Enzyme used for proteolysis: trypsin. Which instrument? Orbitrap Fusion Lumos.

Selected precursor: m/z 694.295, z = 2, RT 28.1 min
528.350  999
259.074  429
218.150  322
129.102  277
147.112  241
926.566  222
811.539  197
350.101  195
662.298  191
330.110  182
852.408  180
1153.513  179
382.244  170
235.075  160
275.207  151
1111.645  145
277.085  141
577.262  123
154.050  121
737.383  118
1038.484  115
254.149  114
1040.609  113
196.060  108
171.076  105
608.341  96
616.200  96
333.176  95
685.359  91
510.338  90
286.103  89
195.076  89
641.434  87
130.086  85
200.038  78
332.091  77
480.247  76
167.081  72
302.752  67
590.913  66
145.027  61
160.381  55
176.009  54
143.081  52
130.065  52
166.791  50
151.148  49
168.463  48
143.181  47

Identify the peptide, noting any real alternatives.
SM[Oxidation]DWDEKFDAK
Estimated confidence: 99%

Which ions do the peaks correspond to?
[(218.150, "y2"), (129.102, "y1-18"), (147.112, "y1"), (350.101, "b3"), (662.298, "parent-64^2"), (852.408, "y7"), (1153.513, "y9"), (235.075, "b2"), (577.262, "y9^2"), (737.383, "y6"), (1038.484, "y8"), (171.076, "b2-64"), (608.341, "y5"), (333.176, "y3"), (286.103, "b3-64"), (130.086, "y1-17"), (332.091, "b3-18"), (480.247, "y4")]

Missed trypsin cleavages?
Missed cleavages: 1; C-terminal to K7.

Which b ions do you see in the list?
b2 and b3.

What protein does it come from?
Hypothetical lipoprotein (Fjoh_2799, A5FG54), residues 147 to 157.

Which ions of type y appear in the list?
y1, y2, y3, y4, y5, y6, y7, y8 and y9.